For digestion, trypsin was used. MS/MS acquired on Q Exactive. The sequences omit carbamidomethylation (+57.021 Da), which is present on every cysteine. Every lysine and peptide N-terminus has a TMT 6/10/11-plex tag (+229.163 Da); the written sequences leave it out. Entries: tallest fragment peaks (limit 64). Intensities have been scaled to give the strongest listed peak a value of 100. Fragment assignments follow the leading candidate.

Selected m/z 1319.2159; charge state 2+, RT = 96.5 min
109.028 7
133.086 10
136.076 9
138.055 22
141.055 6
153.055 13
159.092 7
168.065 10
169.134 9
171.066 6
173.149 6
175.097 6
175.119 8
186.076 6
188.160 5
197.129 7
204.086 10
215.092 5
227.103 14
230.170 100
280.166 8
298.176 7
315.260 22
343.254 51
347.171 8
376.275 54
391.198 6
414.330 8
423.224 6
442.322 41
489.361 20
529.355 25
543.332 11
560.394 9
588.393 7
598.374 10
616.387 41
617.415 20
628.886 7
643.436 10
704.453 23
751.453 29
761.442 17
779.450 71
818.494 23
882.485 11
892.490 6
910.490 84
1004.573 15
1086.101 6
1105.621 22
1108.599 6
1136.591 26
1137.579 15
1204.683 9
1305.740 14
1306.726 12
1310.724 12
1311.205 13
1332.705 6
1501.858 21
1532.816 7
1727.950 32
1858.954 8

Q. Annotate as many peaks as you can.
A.
y1: 376.275
y2: 489.361
y3: 560.394
y4: 617.415
y5: 704.453
y6: 818.494
y7: 1004.573
y8: 1105.621
y9: 1204.683
y10: 1305.740
y12: 1501.858
y14: 1727.950
b1: 343.254
b2: 442.322
b3: 529.355
b4: 616.387
b5: 779.450
b6: 910.490
b8: 1136.591
b10: 1332.705
b12: 1532.816
b4-H2O: 598.374
b5-H2O: 761.442
a1: 315.260
a2: 414.330
a4: 588.393
a5: 751.453
int PV-CO: 169.134
int PV: 197.129
int PE: 227.103
int PVT-H2O: 280.166
int PVT: 298.176
int PEPV: 423.224
Y immonium: 136.076
W immonium: 159.092
intact tag: 230.170

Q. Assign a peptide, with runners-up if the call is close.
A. LVSSYMPEPVTVTWNSGALK (99%)

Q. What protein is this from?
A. Ig-like domain-containing protein (A0A3Q1M3L6), residues 54 to 73 (other genes whose proteins hold it: 1).

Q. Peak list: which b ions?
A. b1, b2, b3, b4, b5, b6, b8, b10 and b12.

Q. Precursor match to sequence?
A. Calc. m/z 1319.2218, error -4.4 ppm.